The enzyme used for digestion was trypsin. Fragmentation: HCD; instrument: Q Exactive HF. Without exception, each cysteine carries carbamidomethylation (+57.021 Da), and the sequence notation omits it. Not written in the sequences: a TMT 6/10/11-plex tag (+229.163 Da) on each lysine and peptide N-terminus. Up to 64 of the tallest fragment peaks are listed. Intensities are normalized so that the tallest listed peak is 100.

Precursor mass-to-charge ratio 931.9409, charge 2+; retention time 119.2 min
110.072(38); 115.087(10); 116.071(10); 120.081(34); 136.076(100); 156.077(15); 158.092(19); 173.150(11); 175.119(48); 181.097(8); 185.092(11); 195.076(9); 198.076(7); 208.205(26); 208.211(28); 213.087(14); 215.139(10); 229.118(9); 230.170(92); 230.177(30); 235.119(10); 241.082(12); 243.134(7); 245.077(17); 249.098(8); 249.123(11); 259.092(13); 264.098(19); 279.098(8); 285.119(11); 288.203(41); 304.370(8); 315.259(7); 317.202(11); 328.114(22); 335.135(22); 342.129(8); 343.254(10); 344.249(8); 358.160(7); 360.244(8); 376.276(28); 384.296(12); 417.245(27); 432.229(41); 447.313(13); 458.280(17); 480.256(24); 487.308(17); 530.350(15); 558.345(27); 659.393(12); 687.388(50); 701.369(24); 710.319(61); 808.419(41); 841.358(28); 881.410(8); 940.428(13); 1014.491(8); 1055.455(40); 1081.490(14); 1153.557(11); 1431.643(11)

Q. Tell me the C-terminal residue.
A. Arginine (R).

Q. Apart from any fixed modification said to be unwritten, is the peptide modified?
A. Yes. Mods: deamidation on N10.

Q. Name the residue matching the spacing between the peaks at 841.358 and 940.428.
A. The observed gap, 99.070, agrees with the residue mass of valine (V), 99.068.

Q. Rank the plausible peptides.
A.
#1 SDYDMVDYLN(+0.98)ELR: 95%

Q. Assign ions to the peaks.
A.
136.076,immonium Y
230.170,tag ion
710.319,b4
175.119,y1
808.419,y6
432.229,b2
288.203,y2
1055.455,b7
841.358,b5
417.245,y3
158.092,y1-NH3
940.428,b6
317.202,b1
1153.557,y9
1431.643,y11
358.160,int. LN(+0.98)E